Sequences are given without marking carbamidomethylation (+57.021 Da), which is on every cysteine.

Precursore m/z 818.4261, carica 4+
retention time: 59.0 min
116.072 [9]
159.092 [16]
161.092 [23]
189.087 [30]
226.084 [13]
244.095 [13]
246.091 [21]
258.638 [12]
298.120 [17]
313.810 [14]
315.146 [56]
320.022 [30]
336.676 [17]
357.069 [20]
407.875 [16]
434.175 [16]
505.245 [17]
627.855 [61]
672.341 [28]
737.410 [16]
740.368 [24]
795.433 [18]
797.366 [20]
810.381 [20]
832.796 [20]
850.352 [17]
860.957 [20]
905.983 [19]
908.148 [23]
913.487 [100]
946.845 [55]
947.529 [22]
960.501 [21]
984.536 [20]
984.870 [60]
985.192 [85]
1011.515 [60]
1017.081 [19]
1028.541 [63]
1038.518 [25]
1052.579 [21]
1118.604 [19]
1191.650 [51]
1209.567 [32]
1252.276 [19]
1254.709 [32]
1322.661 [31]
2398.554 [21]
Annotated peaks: 672.341: y7 | 336.676: y7^2 | 1011.515: y10 +PQN | 740.368: y14^2 | 860.957: y16^2 +KL | 1017.081: y19^2 +IAK | 1052.579: y20^2 +A | 1191.650: y22^2 +FM | 913.487: y25^3 +NEI | 984.536: y27^3 +NV | 189.087: b2 +TS | 434.175: b4 +MN | 161.092: a2 | 984.870: y27^3+i
Likeliest peptide: TSMNVNEIFMAIAKKLPKNEPQNPGANSAR (high)
Precursor error: +3.2 ppm
Matched intensity: 35%
Source protein: Ras-related protein Rab-5A (RAB5A, P20339)
Position in protein: 166-195
Observed mass: 3269.675 Da
Residues the ladder does not order: T1-S2, N6-I8, F9-M10, I12-K14, K15-L16, P17-E20, P21-N23, P24-R30

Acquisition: Biological source: Homo sapiens. Proteins were proteolysed with trypsin. Fragmentation | HCD.